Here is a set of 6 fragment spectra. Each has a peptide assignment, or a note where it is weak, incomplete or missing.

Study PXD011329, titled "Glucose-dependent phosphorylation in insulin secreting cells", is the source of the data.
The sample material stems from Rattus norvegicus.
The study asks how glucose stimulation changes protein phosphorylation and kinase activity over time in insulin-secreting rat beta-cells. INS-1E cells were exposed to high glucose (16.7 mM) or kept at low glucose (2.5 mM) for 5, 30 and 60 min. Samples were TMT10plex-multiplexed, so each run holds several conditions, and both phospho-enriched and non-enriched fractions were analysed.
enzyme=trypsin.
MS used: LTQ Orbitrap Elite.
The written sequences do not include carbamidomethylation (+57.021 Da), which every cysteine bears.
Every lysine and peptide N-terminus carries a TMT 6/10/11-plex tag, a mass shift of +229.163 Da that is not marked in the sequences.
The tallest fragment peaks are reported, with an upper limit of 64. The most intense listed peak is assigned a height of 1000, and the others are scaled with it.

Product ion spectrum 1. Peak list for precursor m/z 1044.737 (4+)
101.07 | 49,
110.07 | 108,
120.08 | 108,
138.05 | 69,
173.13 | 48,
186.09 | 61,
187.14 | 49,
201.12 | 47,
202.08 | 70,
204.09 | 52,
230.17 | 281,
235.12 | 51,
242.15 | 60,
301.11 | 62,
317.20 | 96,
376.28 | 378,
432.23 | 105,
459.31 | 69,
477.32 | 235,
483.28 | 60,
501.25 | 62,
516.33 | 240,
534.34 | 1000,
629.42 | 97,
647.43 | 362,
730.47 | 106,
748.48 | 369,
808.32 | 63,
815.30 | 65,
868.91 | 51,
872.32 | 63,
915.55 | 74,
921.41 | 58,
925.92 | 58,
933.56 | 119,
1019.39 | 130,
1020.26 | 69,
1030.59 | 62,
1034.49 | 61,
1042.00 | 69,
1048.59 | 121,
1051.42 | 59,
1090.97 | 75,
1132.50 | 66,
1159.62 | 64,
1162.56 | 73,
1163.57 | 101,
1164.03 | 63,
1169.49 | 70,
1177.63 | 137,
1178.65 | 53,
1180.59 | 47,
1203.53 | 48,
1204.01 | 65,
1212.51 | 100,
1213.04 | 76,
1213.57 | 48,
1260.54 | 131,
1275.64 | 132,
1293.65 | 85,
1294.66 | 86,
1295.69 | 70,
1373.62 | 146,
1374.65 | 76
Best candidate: SDS(ph)SEGFLQLPHQDSQDSSSVGSNSLEDGQTLGTK [80%]; or SDSS(ph)EGFLQLPHQDSQDSSSVGSNSLEDGQTLGTK [15%]
Protein's organism: Rattus norvegicus
Peak assignments for the leading candidate:
101.07 → Q immonium
110.07 → H immonium
120.08 → F immonium
173.13 → internal-SL-CO
186.09 → internal-GQ
201.12 → internal-SL
202.08 → internal-SN
230.17 → whole tag
235.12 → internal-PH
242.15 → internal-LQ
301.11 → internal-DGQ
317.20 → b1
376.28 → y1
432.23 → b2
459.31 → y2-H2O
477.32 → y2
501.25 → b3-H3PO4
516.33 → y3-H2O
534.34 → y3
629.42 → y4-H2O
647.43 → y4
730.47 → y5-H2O
748.48 → y5
815.30 → b5
872.32 → b6
915.55 → y7-H2O
921.41 → b7-H3PO4
933.56 → y7
1019.39 → b7
1034.49 → b8-H3PO4
1048.59 → y8
1090.97 → b17^2+
1159.62 → y9-H2O
1162.56 → b9-H3PO4
1163.57 → y21^2+
1169.49 → b19-NH3^2+
1177.63 → y9
1212.51 → b20-H2O^2+
1260.54 → b9
1275.64 → b10-H3PO4
1373.62 → b10

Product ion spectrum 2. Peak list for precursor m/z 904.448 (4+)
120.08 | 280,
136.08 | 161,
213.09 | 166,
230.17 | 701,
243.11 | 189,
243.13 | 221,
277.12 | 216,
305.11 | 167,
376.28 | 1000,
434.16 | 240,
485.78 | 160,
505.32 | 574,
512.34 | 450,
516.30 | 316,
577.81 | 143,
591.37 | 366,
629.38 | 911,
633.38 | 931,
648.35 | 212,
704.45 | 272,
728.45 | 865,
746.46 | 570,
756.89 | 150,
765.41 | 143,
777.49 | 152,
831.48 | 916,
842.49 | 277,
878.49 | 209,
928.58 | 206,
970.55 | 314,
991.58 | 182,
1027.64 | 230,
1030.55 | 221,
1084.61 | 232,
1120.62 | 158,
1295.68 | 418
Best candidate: SQAIVNQNSETELMLEGDDDAVS(ph)LLQEK [85%]; or none of these [15%]
Chemical formula: C143[13C]8H251N36[15N]2O59PS
Explained intensity: 55%
Protein's organism: Rattus norvegicus
Residues the ladder does not order: S1-A3, N8-L24
Peak assignments:
230.17 → whole tag
243.11 → internal-NQ
243.13 → internal-EL
376.28 → y1
505.32 → y2
516.30 → b3
629.38 → b4
633.38 → y3
728.45 → b5
746.46 → y4
842.49 → b6
970.55 → b7
1027.64 → y7-H3PO4

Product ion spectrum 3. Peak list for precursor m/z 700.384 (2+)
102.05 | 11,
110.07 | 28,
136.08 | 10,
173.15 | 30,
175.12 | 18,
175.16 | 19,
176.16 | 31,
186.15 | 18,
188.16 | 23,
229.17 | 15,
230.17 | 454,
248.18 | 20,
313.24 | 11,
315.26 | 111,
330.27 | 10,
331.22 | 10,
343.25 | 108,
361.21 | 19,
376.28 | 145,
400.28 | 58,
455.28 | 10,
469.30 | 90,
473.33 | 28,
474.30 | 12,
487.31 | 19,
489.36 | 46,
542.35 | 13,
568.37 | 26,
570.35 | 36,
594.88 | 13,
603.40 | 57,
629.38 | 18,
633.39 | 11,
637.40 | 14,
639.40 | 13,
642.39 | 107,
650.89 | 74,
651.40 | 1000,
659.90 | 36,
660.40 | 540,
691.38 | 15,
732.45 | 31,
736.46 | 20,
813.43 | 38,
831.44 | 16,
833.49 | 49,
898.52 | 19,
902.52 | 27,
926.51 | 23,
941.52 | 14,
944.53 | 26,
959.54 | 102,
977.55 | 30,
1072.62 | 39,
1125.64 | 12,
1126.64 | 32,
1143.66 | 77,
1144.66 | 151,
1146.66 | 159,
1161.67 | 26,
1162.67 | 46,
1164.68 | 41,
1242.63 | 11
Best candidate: IGS(ph)TENLK [90%]; or IGST(ph)ENLK [5%]
Chemical formula: C52[13C]8H105N12[15N]2O21P
Explained intensity: 56%
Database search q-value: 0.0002
Residues the ladder does not order: none
Peak assignments for the leading candidate:
102.05 → E immonium
230.17 → whole tag
315.26 → a1
343.25 → b1
376.28 → y1
400.28 → b2
469.30 → b3-H3PO4
489.36 → y2
570.35 → b4-H3PO4
603.40 → y3
651.40 → prec-H3PO4^2+
691.38 → prec-H2O^2+
732.45 → y4
813.43 → b6-H3PO4
833.49 → y5
902.52 → y6-H3PO4
926.51 → b7-H3PO4
959.54 → y7-H3PO4

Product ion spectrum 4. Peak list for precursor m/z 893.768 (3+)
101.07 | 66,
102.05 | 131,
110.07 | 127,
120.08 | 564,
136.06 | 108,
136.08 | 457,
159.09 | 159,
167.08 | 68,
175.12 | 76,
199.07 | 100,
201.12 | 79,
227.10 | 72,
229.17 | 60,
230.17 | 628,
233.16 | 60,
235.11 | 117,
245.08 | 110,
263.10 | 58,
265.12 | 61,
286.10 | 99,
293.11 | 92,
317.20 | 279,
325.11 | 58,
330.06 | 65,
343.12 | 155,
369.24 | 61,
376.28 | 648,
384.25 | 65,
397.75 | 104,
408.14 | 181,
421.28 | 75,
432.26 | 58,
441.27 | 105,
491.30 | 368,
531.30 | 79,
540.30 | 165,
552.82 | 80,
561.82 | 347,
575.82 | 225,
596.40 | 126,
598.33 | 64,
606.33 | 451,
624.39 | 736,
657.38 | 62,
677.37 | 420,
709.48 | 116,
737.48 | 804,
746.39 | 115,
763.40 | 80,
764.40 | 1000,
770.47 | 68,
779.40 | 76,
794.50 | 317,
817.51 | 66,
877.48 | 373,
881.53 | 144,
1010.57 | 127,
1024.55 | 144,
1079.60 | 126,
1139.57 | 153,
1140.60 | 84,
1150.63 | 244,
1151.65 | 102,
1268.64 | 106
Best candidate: SPPLIGSES(ph)AYEDFLSADDK [99%]
Chemical formula: C110[13C]8H182N23[15N]2O43P
Explained intensity: 74%
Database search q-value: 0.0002
Protein's organism: Rattus norvegicus
Residues the ladder does not order: P2-L4, S9-E12
Peak assignments:
102.05 → E immonium
120.08 → F immonium
136.08 → Y immonium
201.12 → internal-LS
230.17 → whole tag
235.11 → internal-AY
245.08 → internal-ED
263.10 → internal-DF
265.12 → internal-YE-CO
293.11 → internal-YE
317.20 → b1
376.28 → y1
408.14 → internal-YED
421.28 → internal-PPLI
491.30 → y2
596.40 → a4
606.33 → y3
624.39 → b4
677.37 → y4
709.48 → a5
737.48 → b5
746.39 → y5-H2O
764.40 → y5
794.50 → b6
877.48 → y6
881.53 → b7
1010.57 → b8
1024.55 → y7
1079.60 → b9-H3PO4
1139.57 → y8
1150.63 → b10-H3PO4

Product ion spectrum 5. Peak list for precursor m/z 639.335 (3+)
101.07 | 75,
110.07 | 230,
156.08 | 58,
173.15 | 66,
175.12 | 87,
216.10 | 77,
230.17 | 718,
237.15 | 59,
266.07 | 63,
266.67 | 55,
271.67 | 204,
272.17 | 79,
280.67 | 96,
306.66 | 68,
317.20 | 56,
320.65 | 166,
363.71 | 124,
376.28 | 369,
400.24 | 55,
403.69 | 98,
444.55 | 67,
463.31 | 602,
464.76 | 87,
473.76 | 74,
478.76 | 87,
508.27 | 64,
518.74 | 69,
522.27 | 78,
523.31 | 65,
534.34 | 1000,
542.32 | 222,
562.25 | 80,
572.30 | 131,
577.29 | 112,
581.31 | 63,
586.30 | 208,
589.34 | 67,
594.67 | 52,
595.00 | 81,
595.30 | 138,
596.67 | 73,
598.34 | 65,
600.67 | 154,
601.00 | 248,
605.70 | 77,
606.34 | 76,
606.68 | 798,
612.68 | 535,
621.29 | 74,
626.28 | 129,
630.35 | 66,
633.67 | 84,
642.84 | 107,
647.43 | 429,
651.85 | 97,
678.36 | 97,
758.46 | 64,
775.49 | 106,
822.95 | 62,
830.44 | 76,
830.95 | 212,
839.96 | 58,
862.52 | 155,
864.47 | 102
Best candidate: SRS(ph)PSTESQLASK [98%]
Chemical formula: C71[13C]8H137N20[15N]2O30P
Explained intensity: 61%
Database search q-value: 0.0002
Protein's organism: Rattus norvegicus
Residues the ladder does not order: P4-E7
Peak assignments:
101.07 → Q immonium
216.10 → internal-SQ
230.17 → whole tag
237.15 → b2^2+
271.67 → b3-H3PO4^2+
317.20 → b1
320.65 → b3^2+
363.71 → b5-H3PO4^2+
376.28 → y1
403.69 → b5-H2O^2+
463.31 → y2
478.76 → b7-H3PO4^2+
518.74 → b7-H2O^2+
522.27 → b8-H3PO4^2+
534.34 → y3
542.32 → b3-H3PO4
562.25 → b8-H2O^2+
586.30 → b9-H3PO4^2+
606.68 → prec-H3PO4^3+
626.28 → b9-H2O^2+
642.84 → b10-H3PO4^2+
647.43 → y4
678.36 → b11-H3PO4^2+
758.46 → y5-NH3
775.49 → y5
862.52 → y6

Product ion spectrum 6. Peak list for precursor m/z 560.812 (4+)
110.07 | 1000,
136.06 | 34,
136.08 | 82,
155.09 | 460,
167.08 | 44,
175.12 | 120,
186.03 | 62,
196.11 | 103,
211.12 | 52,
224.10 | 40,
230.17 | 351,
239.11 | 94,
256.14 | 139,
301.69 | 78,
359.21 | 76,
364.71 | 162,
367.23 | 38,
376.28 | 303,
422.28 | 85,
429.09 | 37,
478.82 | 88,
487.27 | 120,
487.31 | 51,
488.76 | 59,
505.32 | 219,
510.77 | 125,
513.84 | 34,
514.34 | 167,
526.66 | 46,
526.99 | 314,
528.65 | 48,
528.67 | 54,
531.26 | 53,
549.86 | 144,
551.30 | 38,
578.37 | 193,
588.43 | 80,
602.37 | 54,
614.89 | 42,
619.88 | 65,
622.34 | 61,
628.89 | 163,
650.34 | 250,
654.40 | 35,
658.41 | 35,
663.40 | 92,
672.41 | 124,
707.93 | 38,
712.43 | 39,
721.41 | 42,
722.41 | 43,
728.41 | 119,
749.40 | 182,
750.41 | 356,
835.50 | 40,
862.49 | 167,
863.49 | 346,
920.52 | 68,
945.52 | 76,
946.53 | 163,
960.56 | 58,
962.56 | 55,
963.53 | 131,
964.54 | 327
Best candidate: KQQLAAGTSAGS(ph)PEK [99%]
Chemical formula: C85[13C]12H166N22[15N]3O32P
Explained intensity: 30%
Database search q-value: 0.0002
Residues the ladder does not order: K1-Q3, G11-S12
Peak assignments:
230.17 → whole tag
301.69 → y3^2+
364.71 → y5-H3PO4^2+
376.28 → y1
422.28 → b3^2+
478.82 → b4^2+
487.31 → y2-H2O
505.32 → y2
514.34 → b5^2+
549.86 → b6^2+
578.37 → b7^2+
602.37 → y3
619.88 → b8-H2O^2+
628.89 → b8^2+
663.40 → b9-H2O^2+
672.41 → b9^2+
707.93 → b10^2+
728.41 → y5-H3PO4